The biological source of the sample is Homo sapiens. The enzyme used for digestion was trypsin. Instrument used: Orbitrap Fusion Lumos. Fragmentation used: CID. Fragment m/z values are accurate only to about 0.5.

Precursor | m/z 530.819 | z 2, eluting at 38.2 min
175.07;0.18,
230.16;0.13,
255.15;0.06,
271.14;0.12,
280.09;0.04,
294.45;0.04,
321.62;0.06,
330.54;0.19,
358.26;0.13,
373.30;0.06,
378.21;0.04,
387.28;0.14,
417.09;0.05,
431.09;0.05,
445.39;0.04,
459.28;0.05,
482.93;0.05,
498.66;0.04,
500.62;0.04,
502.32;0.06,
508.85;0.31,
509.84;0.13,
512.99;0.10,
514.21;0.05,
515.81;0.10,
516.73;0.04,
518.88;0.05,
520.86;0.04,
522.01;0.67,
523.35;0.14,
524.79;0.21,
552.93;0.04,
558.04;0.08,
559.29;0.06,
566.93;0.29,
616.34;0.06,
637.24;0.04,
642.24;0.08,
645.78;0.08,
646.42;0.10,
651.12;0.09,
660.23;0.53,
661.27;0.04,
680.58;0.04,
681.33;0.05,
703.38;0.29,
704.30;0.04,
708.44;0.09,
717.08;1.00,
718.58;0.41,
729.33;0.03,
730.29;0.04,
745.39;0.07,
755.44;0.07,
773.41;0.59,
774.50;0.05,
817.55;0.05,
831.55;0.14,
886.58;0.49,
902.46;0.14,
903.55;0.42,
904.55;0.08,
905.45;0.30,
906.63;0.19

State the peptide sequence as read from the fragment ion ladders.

A precursor at m/z 530.819 with charge 2+ means a neutral mass of 1059.623 Da.

The y series goes from the C-terminus, and its starting value is water plus a proton (19.018):
y1 175.07: +156.05 = R
y? 502.32: +327.25 = an unassigned stretch
y? 616.34: +114.02 = N
y? 703.38: +87.04 = S
Whole peptide (MH+) minus the last y ion: 357.25 = Q with the terminal +229.16

Beginning at a proton (1.007), read the b ions from the N-terminus:
b1 358.26: +357.25 = Q with the terminal +229.16
b3 559.29: +201.03 = possibly N + S (order not shown)
b4 660.23: +100.94 = T
b5 773.41: +113.18 = L/I
b6 886.58: +113.17 = L/I
Step from the last b ion to MH+ less water: 156.04 = R

The matched sequence, (tmt)-QSNTILR, has a theoretical mass of 1059.624 Da. The mass differences alone cannot distinguish L from I.

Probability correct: 0.99
Interpreted peaks: y1 at 175.07, y4 at 502.32, y5 at 616.34, y6 at 703.38, b1 at 358.26, b3 at 559.29, b4 at 660.23, b5 at 773.41, b6 at 886.58, y2-NH3 at 271.14, b4-H2O at 642.24, b5-H2O at 755.44, a5 at 745.39, precursor-H2O++ at 522.01, b4 isotope at 661.27, y6 isotope at 704.30, b5 isotope at 774.50